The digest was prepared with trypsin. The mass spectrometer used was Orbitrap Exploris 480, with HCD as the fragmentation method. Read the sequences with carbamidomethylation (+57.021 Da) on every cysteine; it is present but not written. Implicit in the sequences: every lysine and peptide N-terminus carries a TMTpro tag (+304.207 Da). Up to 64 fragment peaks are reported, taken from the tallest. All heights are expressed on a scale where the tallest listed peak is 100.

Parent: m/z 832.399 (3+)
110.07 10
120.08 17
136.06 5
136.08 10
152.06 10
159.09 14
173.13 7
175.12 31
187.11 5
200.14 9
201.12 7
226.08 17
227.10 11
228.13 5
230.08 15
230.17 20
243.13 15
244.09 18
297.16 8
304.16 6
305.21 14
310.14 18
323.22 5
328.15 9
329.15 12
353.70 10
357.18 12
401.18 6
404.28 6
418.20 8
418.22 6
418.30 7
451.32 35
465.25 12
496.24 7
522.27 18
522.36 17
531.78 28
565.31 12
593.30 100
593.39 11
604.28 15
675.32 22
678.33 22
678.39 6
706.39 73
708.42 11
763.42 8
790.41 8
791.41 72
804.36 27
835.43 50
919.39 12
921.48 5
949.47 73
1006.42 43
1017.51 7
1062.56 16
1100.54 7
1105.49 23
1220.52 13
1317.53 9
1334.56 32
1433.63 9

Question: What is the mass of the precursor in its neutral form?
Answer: Using (m/z − 1.00728) × 3, the mass is 2494.175 Da.

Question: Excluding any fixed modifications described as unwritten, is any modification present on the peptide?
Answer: The answer is no.

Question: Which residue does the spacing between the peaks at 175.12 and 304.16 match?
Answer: The gap comes to 129.04. The residue that fits is glutamate (E), residue mass 129.04.

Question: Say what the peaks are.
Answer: 175.12 -> y1, 304.16 -> y2, 418.20 -> y3, 604.28 -> y4, 675.32 -> y5, 804.36 -> y6, 919.39 -> y7, 1006.42 -> y8, 1105.49 -> y9, 1220.52 -> y10, 1334.56 -> y11, 1433.63 -> y12, 465.25 -> b1, 522.27 -> b2, 593.30 -> b3, 706.39 -> b4, 835.43 -> b5, 949.47 -> b6, 1062.56 -> b7, 401.18 -> y3-NH3, 1317.53 -> y11-NH3, 565.31 -> a3, 678.39 -> a4, 921.48 -> a6, 187.11 -> internal VS, 200.14 -> internal NL-CO, 226.08 -> internal EN-H2O, 228.13 -> internal NL, 230.08 -> internal ND, 243.13 -> internal LE, 244.09 -> internal EN, 329.15 -> internal VND, 357.18 -> internal LEN, 159.09 -> imm. W, 305.21 -> cleaved tag

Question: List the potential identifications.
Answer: CGALENLVNDVSDEAWNER
Probability: 99%

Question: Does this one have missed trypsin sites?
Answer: No, none.